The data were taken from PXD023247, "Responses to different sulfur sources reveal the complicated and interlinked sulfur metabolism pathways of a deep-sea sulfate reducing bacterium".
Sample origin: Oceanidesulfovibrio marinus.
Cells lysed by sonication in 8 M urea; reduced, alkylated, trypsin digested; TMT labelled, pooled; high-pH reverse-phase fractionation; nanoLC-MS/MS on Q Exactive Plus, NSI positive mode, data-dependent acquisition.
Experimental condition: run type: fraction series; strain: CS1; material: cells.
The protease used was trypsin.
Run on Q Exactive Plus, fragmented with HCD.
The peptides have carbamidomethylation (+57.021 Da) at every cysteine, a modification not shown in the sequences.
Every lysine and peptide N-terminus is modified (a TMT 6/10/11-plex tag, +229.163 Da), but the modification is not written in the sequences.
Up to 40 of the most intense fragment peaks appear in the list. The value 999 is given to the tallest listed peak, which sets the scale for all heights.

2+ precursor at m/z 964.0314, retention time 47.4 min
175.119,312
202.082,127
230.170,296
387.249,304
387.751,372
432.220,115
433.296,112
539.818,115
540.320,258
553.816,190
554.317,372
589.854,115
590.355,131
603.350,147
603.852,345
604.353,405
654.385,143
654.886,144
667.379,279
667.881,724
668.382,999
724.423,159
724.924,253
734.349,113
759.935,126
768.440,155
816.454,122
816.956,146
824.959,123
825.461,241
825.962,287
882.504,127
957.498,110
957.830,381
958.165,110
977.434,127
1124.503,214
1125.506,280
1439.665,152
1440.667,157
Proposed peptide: EFNIQQQVMGFK (confidence 0.60); alternatively SFFGAVVVGM(ox)ATVAVAR (confidence 0.05); alternatively other (confidence 0.35)
More than one peptide fits the precursor and some of the fragments.
Ions assigned for the first candidate: 230.170 -> intact tag